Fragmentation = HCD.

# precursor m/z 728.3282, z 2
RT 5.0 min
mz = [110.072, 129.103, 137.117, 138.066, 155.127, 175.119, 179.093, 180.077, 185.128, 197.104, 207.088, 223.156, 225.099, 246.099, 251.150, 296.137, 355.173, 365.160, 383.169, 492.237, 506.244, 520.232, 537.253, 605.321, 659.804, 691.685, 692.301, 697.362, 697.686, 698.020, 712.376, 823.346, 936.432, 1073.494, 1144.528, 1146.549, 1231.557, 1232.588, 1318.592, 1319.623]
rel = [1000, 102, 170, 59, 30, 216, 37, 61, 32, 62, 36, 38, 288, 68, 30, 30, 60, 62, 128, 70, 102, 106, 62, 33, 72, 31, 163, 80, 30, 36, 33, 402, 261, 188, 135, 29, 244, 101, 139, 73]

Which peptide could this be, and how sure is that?
HSSAHIMGEAMER - secure

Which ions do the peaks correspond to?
{"110.072": "imm. H", "175.119": "y1", "197.104": "a2", "207.088": "b2-H2O", "223.156": "internal HI-CO", "225.099": "b2", "251.150": "internal HI", "296.137": "internal SAH", "355.173": "a4", "365.160": "b4-H2O", "383.169": "b4", "492.237": "a5", "506.244": "y4", "520.232": "b5", "537.253": "y9^2+", "659.804": "y12^2+", "692.301": "y6", "823.346": "y7", "936.432": "y8", "1073.494": "y9", "1144.528": "y10", "1231.557": "y11", "1318.592": "y12"}

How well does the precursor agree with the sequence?
We calculate m/z 728.3270, so the error is +1.6 ppm.

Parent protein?
Threonine--tRNA ligase 1, cytoplasmic (TARS1, P26639), residues 155 to 167.

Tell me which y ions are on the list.
y1, y4, y6, y7, y8, y9, y10, y11 and y12.